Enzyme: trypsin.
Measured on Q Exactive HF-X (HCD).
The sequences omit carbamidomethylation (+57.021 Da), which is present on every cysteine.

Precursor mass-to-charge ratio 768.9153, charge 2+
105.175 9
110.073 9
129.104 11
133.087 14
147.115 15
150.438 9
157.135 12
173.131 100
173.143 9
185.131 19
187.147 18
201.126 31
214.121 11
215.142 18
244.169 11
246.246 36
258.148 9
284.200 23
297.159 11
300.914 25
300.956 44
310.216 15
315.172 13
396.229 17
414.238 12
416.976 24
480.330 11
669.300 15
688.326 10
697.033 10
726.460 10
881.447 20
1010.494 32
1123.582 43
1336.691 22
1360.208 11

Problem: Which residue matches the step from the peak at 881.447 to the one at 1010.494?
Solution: Spacing 129.047 -> glutamate (E), residue mass 129.043.

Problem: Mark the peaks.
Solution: a2 at 173.131 | y9 at 1123.582 | y8 at 1010.494 | b2 at 201.126 | y12 at 1336.691 | y7 at 881.447 | b5-H2O at 396.229 | y5 at 669.300 | y1 at 147.115 | b4 at 315.172 | b5 at 414.238 | b4-H2O at 297.159 | y1-H2O at 129.104 | int(GGV) at 214.121 | b3 at 258.148

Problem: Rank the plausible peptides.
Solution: {"SIGGVLELVDFMEK": 0.99}